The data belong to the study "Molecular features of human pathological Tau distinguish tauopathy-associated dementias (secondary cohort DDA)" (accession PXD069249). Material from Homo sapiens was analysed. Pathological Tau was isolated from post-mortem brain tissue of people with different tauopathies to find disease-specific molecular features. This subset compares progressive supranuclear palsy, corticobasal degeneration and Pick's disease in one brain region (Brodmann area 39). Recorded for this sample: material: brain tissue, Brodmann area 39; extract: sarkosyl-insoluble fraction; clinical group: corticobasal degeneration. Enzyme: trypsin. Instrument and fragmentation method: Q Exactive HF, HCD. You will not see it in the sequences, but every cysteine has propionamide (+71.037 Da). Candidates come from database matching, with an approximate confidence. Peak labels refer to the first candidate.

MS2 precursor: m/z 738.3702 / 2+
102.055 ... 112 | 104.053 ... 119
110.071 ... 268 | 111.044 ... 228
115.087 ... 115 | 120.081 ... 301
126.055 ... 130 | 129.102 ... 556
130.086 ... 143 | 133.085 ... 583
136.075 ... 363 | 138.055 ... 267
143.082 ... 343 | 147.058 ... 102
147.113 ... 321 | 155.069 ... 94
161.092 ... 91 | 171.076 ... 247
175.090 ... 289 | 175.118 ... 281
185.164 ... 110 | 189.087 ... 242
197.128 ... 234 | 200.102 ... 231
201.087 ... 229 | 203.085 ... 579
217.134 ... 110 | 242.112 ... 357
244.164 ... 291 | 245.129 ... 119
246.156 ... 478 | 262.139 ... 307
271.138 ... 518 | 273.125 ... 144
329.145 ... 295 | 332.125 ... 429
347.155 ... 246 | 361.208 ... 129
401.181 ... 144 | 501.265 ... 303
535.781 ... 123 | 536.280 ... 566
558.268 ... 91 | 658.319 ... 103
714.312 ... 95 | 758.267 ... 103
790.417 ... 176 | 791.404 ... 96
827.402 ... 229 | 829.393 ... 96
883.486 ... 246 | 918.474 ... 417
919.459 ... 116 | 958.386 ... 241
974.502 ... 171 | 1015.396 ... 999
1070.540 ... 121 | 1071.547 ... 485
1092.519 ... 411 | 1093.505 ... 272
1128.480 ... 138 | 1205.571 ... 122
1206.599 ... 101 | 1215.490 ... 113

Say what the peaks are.
ion	m/z
y1	147.113
y2	262.139
y3	361.208
y8	790.417
y10	918.474
y11	1092.519
b2	143.082
b3	271.138
b5	558.268
y1-H2O	129.102
y1-NH3	130.086
y13-H2O^2	658.319
a2	115.087
imm. M	104.053

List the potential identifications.
AAQLCGAGMAAVVDK
Confidence in the match: almost certain

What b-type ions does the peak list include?
b2, b3 and b5.